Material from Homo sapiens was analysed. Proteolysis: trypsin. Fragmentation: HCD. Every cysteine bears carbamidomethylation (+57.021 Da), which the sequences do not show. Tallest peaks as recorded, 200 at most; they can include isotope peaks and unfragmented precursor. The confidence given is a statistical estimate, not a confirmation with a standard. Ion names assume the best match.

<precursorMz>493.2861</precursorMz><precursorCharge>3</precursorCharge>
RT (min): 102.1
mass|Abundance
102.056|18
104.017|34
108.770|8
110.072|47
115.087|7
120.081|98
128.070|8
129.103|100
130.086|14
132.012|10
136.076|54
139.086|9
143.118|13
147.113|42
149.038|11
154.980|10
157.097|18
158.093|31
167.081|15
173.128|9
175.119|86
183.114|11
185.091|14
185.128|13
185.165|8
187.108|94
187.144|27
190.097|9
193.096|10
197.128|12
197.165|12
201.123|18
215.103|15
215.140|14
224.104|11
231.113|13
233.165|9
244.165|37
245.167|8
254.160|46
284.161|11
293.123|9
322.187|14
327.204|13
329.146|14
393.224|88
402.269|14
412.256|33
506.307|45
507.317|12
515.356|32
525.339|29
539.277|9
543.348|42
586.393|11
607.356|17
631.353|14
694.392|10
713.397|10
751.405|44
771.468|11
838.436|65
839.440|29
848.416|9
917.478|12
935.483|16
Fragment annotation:
- 175.12: y1 +R
- 322.19: y2 +F
- 393.22: y3 +A
- 506.31: y4 +L
- 607.36: y5 +T
- 694.39: y6 +S
- 751.41: y7 +G
- 838.44: y8 +S
- 935.48: y9 +P
- 543.35: b5
- 158.09: y1-NH3
- 917.48: y9-H2O
- 412.26: b4-H2O
- 525.34: b5-H2O
- 515.36: a5
- 329.15: int PSGS
- 120.08: immonium F
- 839.44: y8 isotope
Likeliest peptide: KTVTIPSGSTLAFR (confidence 0.99)
Mods: none
Elemental formula: C66H112N18O20
Calculated mass: 1476.8300 Da
Precursor mass error: +4.4 ppm
Backbone bonds with an ion: 9 of 13
Protein: Gasdermin-D (GSDMD, P57764)
Residues: 204-217
Neutral mass: 1476.836 Da
Residues whose order the peaks leave open: K1-I5